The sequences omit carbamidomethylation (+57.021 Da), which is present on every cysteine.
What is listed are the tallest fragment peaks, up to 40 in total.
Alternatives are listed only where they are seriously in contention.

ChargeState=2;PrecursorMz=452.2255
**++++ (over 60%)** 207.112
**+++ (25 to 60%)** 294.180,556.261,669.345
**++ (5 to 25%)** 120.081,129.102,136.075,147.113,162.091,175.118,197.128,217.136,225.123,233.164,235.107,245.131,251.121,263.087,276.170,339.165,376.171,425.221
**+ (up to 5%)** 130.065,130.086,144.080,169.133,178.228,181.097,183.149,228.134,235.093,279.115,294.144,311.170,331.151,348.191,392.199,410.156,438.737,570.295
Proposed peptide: SFIMMFK
Reliability: almost certain, 99%
Chemical formula: C43H66N8O9S2 | Share of listed intensity explained: 73% | From protein: Procollagen C-endopeptidase enhancer 2 (PCOLCE2, Q9UKZ9) | Location: 394-400 | Organism: Homo sapiens | Measured neutral mass: 902.436 Da
Peak annotations:
147.113	y1 +K
294.180	y2 +F
425.221	y3 +M
556.261	y4 +M
669.345	y5 +I
235.107	b2 +SF
348.191	b3 +I
129.102	y1-H2O
130.086	y1-NH3
276.170	y2-H2O
207.112	a2
217.136	IM-CO internal
235.093	MM-CO internal
245.131	IM internal
251.121	MF-CO internal
263.087	MM internal
279.115	MF internal
376.171	IMM internal
392.199	FIM internal
410.156	MMF internal
120.081	F immonium

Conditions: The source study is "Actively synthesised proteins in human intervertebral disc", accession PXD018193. organism=Homo sapiens. Digestion: trypsin. Fragmentation by HCD; spectra measured on Orbitrap Fusion Lumos.